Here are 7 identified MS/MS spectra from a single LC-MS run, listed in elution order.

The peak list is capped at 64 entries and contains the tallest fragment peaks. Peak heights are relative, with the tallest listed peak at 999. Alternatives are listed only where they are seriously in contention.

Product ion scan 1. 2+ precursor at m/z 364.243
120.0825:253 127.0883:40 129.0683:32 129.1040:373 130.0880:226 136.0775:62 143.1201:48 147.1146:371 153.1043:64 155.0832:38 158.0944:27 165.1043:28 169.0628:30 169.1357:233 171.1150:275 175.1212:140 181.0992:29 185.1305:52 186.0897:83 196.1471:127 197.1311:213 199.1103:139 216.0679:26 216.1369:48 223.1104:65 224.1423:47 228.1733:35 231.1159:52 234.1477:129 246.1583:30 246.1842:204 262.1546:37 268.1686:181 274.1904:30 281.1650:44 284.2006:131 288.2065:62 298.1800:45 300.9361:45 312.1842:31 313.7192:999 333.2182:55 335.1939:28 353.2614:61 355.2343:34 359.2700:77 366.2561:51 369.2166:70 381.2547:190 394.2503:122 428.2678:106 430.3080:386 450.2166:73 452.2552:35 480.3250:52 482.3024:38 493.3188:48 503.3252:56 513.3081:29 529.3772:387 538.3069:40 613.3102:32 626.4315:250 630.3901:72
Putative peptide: TPVAIVK [very high, 99%]
Taxon: Leuconostoc gasicomitatum | Observed mass: 726.471 Da
Peak labels:
ion	m/z
y6(2+)	313.7192
y5	529.3772
y4	430.3080
y1-18	129.1040
y1	147.1146
a2	171.1150
y6	626.4315
internal PV-28	169.1357
y1-17	130.0880
internal PV	197.1311
y2	246.1842
internal PVAI	381.2547
internal PVA	268.1686
b2	199.1103
internal VAI	284.2006
y3	359.2700
b4	369.2166
internal AI	185.1305
internal PVAIV	480.3250
b3	298.1800
b5	482.3024
y2-18	228.1733
precursor-18(2+)	355.2343
b2-18	181.0992

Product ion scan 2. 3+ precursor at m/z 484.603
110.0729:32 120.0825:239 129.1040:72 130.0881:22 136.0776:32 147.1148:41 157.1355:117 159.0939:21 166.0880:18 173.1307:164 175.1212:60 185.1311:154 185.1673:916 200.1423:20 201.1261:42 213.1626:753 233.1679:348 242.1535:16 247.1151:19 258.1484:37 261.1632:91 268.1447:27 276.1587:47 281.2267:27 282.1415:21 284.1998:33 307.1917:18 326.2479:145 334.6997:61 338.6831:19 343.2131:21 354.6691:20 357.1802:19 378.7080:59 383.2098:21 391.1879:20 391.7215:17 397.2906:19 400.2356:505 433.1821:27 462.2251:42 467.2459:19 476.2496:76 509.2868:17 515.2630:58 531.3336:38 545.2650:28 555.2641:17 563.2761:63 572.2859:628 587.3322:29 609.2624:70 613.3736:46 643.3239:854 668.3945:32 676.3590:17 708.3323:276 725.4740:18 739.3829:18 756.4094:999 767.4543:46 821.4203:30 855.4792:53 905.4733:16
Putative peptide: [Gln->pyro-Glu]-QRGTHIYPGVNVK [high, 90%]
Observed mass: 1450.787 Da
Peak labels:
ion	m/z
y1-18	129.1040
b5	563.2761
y6	613.3736
y1	147.1148
imm H	110.0729
imm Y	136.0776
b7-18	821.4203
b5-18	545.2650
b2	268.1447
y1-17	130.0881
b5(2+)	282.1415
b6(2+)	338.6831
y6(2+)	307.1917
b6	676.3590
Likely interfering peptide: LVIAGDGPAR (2+), giving y1 175.1212, b2 213.1626, b3 326.2479, y3 343.2131, y4 400.2356, y5 515.2630, y6 572.2859, y7 643.3239, y8 756.4094, y9 855.4792

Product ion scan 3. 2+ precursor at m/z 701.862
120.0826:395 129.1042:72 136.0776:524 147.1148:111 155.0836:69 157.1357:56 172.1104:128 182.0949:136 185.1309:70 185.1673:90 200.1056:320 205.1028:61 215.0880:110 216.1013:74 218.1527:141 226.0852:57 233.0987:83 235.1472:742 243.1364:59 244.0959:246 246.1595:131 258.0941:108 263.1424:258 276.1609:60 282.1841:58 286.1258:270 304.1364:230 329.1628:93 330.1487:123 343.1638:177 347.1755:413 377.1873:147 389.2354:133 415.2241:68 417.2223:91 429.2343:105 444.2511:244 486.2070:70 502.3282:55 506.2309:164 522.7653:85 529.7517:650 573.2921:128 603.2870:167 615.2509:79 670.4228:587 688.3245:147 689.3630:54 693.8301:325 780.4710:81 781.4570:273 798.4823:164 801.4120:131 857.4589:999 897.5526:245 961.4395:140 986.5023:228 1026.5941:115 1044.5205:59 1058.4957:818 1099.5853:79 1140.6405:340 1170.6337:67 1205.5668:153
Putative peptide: MTALEPASLQDAR [very high, 99%]
Observed mass: 1401.709 Da
Peak labels:
ion	m/z
y8	857.4589
b3-18	286.1258
b3	304.1364
y9	986.5023
y2	246.1595
b2-18	215.0880
y8(2+)	429.2343
b4	417.2223
b2	233.0987
y10	1099.5853
y11	1170.6337
a2	205.1028
y6	689.3630
Likely interfering peptide: YVNEVQPALIEK (2+), giving y1 147.1148, b2 263.1424, y2 276.1609, b3 377.1873, y4 502.3282, b4 506.2309, y6 670.4228, y7 798.4823, y8 897.5526, y9 1026.5941, y10 1140.6405

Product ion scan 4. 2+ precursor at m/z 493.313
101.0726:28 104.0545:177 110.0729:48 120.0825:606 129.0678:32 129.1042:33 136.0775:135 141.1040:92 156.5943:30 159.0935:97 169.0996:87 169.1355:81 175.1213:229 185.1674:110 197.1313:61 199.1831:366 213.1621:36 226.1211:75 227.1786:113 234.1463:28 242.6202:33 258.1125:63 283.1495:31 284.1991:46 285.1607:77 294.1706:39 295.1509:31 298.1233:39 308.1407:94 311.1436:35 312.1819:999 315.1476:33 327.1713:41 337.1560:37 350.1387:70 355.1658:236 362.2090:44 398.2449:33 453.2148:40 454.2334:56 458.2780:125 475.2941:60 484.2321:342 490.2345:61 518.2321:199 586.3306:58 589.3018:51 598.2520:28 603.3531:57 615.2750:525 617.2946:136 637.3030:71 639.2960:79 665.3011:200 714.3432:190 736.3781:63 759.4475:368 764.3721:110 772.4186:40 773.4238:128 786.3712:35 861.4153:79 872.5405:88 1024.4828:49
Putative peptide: ILGVQLQSK [high, 90%]
Observed mass: 984.611 Da
Peak labels:
ion	m/z
y7	759.4475
a2	199.1831
b2	227.1786
y8	872.5405
y4	475.2941
y5-17	586.3306
y5	603.3531
b3	284.1991
y3	362.2090
y1-18	129.1042
imm Q	101.0726
y2	234.1463
Likely interfering peptide: VPAGEYFVMGDHR (3+), giving y1 175.1213, b2 197.1313, y2 312.1819, b5 454.2334, y4 484.2321, y5 615.2750, y6 714.3432, b7 764.3721, y7 861.4153, y8 1024.4828

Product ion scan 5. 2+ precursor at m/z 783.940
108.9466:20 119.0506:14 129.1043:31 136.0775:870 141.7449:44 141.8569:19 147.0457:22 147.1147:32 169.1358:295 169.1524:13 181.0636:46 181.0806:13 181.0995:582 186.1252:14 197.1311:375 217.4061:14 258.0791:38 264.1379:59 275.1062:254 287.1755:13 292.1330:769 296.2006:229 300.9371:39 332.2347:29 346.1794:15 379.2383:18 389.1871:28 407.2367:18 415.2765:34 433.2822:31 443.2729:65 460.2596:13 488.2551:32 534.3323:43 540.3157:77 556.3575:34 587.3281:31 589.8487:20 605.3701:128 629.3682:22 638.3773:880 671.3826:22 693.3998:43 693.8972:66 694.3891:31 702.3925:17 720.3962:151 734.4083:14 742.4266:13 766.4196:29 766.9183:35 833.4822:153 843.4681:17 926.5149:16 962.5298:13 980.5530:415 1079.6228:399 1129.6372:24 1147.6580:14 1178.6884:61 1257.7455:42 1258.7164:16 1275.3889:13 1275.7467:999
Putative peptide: YQPVVFLDATTGKK [very high, 99%]
Observed mass: 1565.865 Da
Peak labels:
ion	m/z
y12	1275.7467
y12(2+)	638.3773
imm Y	136.0775
b2	292.1330
y9	980.5530
y10	1079.6228
internal PV	197.1311
internal PV-28	169.1358
b2-17	275.1062
internal PVV	296.2006
y8	833.4822
y7	720.3962
y6	605.3701
y10(2+)	540.3157
y13-17(2+)	693.8972
internal PVVF	443.2729
y11	1178.6884
a2	264.1379
y5	534.3323
y13-18(2+)	693.3998
y12-18	1257.7455
internal PVVFL	556.3575
y1	147.1147
b4	488.2551
y1-18	129.1043
b5	587.3281
y4	433.2822
y3	332.2347
b3	389.1871
internal PVVFLD	671.3826
y12-18(2+)	629.3682
y11(2+)	589.8487
y7-18	702.3925
y12-17	1258.7164
internal GK	186.1252
a4	460.2596
internal TGK	287.1755

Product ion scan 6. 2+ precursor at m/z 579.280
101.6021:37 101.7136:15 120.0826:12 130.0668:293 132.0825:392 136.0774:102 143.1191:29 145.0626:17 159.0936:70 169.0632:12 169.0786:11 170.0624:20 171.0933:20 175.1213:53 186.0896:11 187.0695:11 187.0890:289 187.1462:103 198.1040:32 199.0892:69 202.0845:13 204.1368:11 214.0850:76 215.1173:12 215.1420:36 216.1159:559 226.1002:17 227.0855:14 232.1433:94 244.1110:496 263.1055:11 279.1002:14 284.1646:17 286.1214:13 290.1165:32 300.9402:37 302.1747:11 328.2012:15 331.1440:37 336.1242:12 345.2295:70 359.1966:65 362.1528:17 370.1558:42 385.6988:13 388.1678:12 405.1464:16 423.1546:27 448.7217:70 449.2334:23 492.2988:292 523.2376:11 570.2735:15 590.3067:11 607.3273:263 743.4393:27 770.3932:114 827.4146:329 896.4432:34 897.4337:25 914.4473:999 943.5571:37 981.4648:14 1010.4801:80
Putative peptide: GWSGYDFLGR [very high, 99%]
Observed mass: 1156.545 Da
Peak labels:
ion	m/z
y8	914.4473
a2	216.1159
b2	244.1110
y7	827.4146
y4	492.2988
y5	607.3273
y6	770.3932
imm Y	136.0774
y2	232.1433
y8-18(2+)	448.7217
imm W	159.0936
y3	345.2295
y1	175.1213
b4-18	370.1558
b3	331.1440
y8-18	896.4432
internal SGYD	423.1546
b2-18	226.1002
internal SG	145.0626
y3-17	328.2012
precursor-18(2+)	570.2735
internal YD	279.1002
y6(2+)	385.6988
b4	388.1678
imm F	120.0826
internal GYD	336.1242
y2-17	215.1173
internal DF	263.1055

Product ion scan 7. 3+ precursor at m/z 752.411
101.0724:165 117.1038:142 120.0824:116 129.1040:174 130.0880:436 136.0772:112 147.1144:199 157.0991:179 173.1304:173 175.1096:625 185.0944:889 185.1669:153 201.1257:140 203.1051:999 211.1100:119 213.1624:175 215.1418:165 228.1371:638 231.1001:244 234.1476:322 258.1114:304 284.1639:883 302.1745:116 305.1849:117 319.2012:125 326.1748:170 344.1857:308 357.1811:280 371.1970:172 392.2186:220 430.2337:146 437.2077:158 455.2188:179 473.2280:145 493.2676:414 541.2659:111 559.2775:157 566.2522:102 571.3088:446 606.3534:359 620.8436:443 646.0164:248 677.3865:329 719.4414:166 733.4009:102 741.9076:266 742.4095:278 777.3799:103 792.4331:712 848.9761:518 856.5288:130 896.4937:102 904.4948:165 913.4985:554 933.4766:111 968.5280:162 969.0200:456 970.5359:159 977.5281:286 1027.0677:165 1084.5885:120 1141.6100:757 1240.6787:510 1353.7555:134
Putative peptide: TTVQELTEIVGNNHIITSASK [very high, 99%]
Observed mass: 2254.211 Da
Peak labels:
ion	m/z
b2	203.1051
b2-18	185.0944
b3-18	284.1639
y11	1141.6100
y15(2+)	792.4331
internal VQ	228.1371
a2	175.1096
y17(2+)	913.4985
y16(2+)	848.9761
y12	1240.6787
y18-17(2+)	969.0200
y11(2+)	571.3088
y12(2+)	620.8436
y1-17	130.0880
y5	493.2676
y6	606.3534
y13(2+)	677.3865
y2	234.1476
internal ELT	344.1857
internal QE	258.1114
y18(2+)	977.5281
internal VQE	357.1811
y14(2+) 13C	742.4095
y14(2+)	741.9076
internal TE	231.1001
y4	392.2186
y1	147.1144
internal VG	157.0991
internal IV	213.1624
y1-18	129.1040
internal TV-28	173.1304
internal QEL	371.1970
internal ELT-18	326.1748
y7	719.4414
y19(2+)	1027.0677
imm Q	101.0724
y17-18(2+)	904.4948
internal LT	215.1418
y18-18(2+)	968.5280
y9	970.5359
b5	559.2775
internal IV-28	185.1669
b4	430.2337
internal ELTE	473.2280
internal TV	201.1257
y13	1353.7555
y10	1084.5885
y3	305.1849
b3	302.1745
b5-18	541.2659
y14-17(2+)	733.4009

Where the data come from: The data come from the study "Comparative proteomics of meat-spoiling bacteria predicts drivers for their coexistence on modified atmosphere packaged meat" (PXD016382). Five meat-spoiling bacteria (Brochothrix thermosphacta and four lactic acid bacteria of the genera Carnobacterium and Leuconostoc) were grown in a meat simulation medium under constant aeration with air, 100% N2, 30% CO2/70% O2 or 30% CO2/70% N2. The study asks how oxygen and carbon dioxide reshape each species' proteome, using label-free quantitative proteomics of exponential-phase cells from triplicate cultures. The sample: material: bacterial cells; medium: meat simulation medium; time: exponential growth phase. The proteins were cleaved with trypsin. Setup: Q Exactive HF-X, HCD.